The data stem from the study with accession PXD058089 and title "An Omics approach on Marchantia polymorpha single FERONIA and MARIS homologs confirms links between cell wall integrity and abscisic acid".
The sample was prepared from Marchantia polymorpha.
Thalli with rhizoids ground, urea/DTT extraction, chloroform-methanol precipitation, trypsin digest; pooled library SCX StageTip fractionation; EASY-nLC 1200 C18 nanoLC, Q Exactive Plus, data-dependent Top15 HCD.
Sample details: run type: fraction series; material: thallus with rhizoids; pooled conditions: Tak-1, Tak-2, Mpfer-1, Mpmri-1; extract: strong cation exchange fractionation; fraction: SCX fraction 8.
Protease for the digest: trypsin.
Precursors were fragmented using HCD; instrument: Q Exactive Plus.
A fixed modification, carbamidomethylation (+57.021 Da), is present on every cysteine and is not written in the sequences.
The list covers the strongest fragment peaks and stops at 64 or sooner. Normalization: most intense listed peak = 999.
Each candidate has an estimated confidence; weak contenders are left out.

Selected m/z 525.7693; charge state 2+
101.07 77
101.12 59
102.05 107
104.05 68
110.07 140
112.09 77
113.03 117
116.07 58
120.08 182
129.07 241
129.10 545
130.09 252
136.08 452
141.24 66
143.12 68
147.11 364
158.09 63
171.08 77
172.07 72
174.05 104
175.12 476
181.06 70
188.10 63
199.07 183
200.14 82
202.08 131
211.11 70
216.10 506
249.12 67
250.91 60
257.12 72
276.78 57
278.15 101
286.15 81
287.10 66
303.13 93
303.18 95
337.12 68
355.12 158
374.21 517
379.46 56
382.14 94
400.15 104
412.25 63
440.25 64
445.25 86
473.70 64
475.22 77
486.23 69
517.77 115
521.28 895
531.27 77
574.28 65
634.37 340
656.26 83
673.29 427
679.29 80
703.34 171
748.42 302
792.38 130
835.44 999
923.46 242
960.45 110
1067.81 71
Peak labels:
101.07: imm Q
112.09: imm R-NH3
120.08: imm F
158.09: y1-NH3
175.12: y1
188.10: a2
199.07: b2-NH3
202.08: internal NS
216.10: b2
286.15: y2-NH3
303.13: b3
303.18: y2
374.21: y3
400.15: b4-NH3
521.28: y4
634.37: y5
835.44: y7
Suggested sequence: TNSNLFAQR, probability 0.99
Calculated monoisotopic mass: 1049.5254 Da
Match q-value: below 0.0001
Protein: Dof-type domain-containing protein (AXG93_723s1060, A0A176VBN2)
Protein positions: 29-37
Taxon: Marchantia polymorpha
Measured neutral mass: 1049.524 Da
Order taken from the database: T1-N2